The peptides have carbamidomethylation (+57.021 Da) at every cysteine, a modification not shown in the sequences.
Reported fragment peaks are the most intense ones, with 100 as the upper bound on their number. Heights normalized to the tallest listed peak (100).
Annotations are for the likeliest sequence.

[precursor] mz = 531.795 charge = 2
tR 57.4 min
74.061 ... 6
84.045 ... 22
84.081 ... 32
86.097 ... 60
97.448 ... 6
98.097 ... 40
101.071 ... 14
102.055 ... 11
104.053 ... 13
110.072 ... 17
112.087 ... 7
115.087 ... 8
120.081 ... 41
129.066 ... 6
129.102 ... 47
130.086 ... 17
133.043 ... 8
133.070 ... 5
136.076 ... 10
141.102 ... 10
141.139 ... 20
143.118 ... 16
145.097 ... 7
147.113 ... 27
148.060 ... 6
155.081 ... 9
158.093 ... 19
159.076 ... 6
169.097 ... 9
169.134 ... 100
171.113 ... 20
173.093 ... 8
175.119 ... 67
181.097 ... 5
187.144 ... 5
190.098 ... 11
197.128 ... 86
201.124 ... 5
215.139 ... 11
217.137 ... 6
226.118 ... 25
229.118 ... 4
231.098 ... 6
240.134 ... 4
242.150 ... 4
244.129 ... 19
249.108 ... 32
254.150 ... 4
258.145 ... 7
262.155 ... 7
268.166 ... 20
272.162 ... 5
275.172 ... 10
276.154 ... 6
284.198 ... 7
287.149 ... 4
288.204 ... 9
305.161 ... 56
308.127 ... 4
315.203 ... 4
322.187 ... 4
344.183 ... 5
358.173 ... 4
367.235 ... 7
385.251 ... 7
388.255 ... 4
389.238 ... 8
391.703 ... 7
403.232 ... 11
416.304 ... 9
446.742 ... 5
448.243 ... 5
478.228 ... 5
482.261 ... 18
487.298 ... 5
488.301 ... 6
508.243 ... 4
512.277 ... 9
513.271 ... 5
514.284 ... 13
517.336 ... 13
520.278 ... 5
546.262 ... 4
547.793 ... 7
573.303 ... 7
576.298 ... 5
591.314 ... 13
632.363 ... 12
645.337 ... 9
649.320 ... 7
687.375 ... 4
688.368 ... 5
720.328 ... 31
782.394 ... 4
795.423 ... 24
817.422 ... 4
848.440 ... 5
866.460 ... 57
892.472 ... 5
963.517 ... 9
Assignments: none made
Candidate sequences: unidentified
Precursor neutral mass: 1061.575 Da

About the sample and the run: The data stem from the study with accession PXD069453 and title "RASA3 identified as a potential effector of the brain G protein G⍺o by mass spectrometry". The sample under study is from Mus musculus. Conditions of this sample: material: whole brain lysate immunoprecipitate; treatment: control IgG IP; extract: gel plug in-gel tryptic digest. The proteins were cleaved with trypsin. MS instrument: Q Exactive Plus | fragmentation: HCD.